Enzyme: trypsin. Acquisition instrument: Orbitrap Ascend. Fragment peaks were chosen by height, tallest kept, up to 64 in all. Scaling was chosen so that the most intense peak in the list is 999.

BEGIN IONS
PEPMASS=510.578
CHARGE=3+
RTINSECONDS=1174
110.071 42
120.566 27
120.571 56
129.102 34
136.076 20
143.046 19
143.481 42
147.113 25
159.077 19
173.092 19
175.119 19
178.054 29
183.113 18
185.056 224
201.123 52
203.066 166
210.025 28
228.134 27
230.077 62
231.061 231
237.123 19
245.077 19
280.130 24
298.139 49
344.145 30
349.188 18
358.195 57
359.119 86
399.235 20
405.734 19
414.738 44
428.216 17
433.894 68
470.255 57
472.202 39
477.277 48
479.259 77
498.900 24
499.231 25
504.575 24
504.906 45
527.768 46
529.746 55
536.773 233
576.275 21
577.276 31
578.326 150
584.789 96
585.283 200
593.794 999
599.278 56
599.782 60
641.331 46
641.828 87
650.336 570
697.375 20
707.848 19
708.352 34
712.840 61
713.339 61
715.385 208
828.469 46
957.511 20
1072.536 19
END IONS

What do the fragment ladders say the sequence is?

Precursor at m/z 510.578 and 3+, hence neutral mass 1528.712 Da.

y ladder as read from the C-terminus, with water plus a proton (19.018) as the base:
y1 147.113: +128.095 = K
y? 477.277: +330.164 = unidentified residues
y? 578.326: +101.049 = T
y? 715.385: +137.059 = H
y? 828.469: +113.084 = L/I
y? 957.511: +129.042 = E
y? 1072.536: +115.025 = D
Taking the last y ion from MH+ leaves 457.18 = unidentified residues

In the b series, reading runs from the N-terminus and begins at a proton (1.007):
b2 231.061: +230.054 = possibly D + D
b3 344.145: +113.084 = L/I

Given the precursor mass, the b ion at 344.145 and the y ion at 1072.536 break bonds that are 114.05 apart: N

These steps get as far as (230.054 Da)LNDELHT(330.164 Da)K, leaving the gaps open. L is written for L/I.

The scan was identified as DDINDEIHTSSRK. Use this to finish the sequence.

Gap 230.054 -> DD (230.054)
Gap 330.164 -> SSR (330.165)
Its calculated mass is 1528.712 Da, and the precursor gives 1528.712.

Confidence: 99%
Interpreted peaks:
Imm-H: 110.071
y_1-H2O: 129.102
y_1: 147.113
a_2: 203.066
internal IN: 228.134
internal ND: 230.077
b_2: 231.061
internal DE: 245.077
b_3: 344.145
y_6-H2O++: 349.188
y_6++: 358.195
internal NDE: 359.119
y_7-H2O++: 405.734
y_7++: 414.738
y_11+++: 433.894
y_8-H2O++: 470.255
internal INDE: 472.202
y_4: 477.277
y_8++: 479.259
precursor-H2O+++: 504.575
precursor-NH3+++: 504.906
y_9-H2O++: 527.768
y_9++: 536.773
y_5: 578.326
y_10-H2O++: 584.789
y_10-NH3++: 585.283
y_10++: 593.794
y_11-H2O++: 641.331
y_11-NH3++: 641.828
y_11++: 650.336
y_6-H2O: 697.375
y_12++: 707.848
y_6: 715.385
y_7: 828.469
y_8: 957.511
y_9: 1072.536